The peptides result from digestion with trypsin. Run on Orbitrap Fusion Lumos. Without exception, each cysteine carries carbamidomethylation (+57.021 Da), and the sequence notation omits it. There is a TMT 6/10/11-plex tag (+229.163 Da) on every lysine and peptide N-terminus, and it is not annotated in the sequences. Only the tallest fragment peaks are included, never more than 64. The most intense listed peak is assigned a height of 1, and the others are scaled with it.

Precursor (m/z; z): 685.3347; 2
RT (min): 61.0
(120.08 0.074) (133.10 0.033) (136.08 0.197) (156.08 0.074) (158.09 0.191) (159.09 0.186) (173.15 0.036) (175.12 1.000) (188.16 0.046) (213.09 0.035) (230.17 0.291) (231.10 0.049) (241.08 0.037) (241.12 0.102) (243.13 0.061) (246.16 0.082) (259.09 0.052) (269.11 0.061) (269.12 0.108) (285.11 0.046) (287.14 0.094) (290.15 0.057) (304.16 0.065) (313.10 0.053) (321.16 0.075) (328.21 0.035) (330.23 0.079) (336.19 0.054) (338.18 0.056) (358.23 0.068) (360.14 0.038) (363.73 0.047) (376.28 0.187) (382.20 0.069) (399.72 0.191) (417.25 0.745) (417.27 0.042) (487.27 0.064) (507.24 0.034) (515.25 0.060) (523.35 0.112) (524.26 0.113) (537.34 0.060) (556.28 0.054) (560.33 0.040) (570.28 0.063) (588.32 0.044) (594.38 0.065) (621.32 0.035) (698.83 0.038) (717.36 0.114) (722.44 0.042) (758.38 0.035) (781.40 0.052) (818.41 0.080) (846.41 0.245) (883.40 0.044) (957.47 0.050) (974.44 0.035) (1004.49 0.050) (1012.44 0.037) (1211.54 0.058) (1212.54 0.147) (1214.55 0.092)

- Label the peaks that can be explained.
  175.12 [y1+], 338.18 [y2+], 524.26 [y3+], 883.40 [y6+], 1012.44 [y7+], 358.23 [b1+], 487.27 [b2+], 588.32 [b3+], 717.36 [b4+], 846.41 [b5+], 158.09 [y1-NH3+], 321.16 [y2-NH3+], 507.24 [y3-NH3+], 330.23 [a1+], 560.33 [a3+], 818.41 [a5+], 360.14 [int ETE], 136.08 [imm(Y)], 159.09 [imm(W)], 230.17 [whole tag]

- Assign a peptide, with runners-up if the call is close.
  QETEEWYR, probability 0.99

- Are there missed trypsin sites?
  Missed cleavages: none.